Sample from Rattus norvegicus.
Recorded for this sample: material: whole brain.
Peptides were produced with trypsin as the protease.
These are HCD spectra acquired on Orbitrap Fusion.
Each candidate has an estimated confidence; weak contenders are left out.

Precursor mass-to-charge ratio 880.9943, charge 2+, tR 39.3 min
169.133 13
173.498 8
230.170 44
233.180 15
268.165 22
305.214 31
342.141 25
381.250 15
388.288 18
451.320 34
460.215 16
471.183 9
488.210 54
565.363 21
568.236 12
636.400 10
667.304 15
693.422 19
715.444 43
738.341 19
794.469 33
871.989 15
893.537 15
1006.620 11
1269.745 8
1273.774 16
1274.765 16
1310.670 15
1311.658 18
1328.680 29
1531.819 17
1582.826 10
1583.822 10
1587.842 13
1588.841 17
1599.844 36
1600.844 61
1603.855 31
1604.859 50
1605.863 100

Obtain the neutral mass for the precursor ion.
1759.974 Da, from (m/z − 1.00728) × 2.

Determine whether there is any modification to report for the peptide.
Yes, it is modified: acetylation on the N-terminus and a TMTpro tag on K14.

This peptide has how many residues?
14 amino acid residues.

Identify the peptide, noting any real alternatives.
* [Acetyl]-SSDRPVALVTGANK[TMTpro] (prob. 99%)

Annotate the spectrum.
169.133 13 ?
173.498 8 ?
230.170 44 ?
233.180 15 ?
268.165 22 internal PVA
305.214 31 tag ion
342.141 25 ?
381.250 15 internal PVAL
388.288 18 ?
451.320 34 y1
460.215 16 a4
471.183 9 b4-NH3
488.210 54 b4
565.363 21 y2
568.236 12 b5-NH3
636.400 10 y3
667.304 15 b6-NH3
693.422 19 y4
715.444 43 y11++
738.341 19 b7-NH3
794.469 33 y5
871.989 15 p-H2O++
893.537 15 y6
1006.620 11 y7
1269.745 8 ?
1273.774 16 y10
1274.765 16 ?
1310.670 15 b13
1311.658 18 ?
1328.680 29 ?
1531.819 17 ?
1582.826 10 ?
1583.822 10 ?
1587.842 13 ?
1588.841 17 ?
1599.844 36 ?
1600.844 61 ?
1603.855 31 ?
1604.859 50 ?
1605.863 100 ?

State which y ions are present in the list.
y1, y2, y3, y4, y5, y6, y7, y10 and y11.

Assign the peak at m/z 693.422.
m/z 693.422 corresponds to y4, i.e. the last 4 residues (GANK), charge 1+.

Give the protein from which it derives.
Carbonyl reductase [NADPH] 1 (Cbr1, P47727), residues 2 to 15; number of other genes with the same peptide: 2.

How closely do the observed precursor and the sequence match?
Using the theoretical m/z of 880.9949, one obtains an error of -0.7 ppm.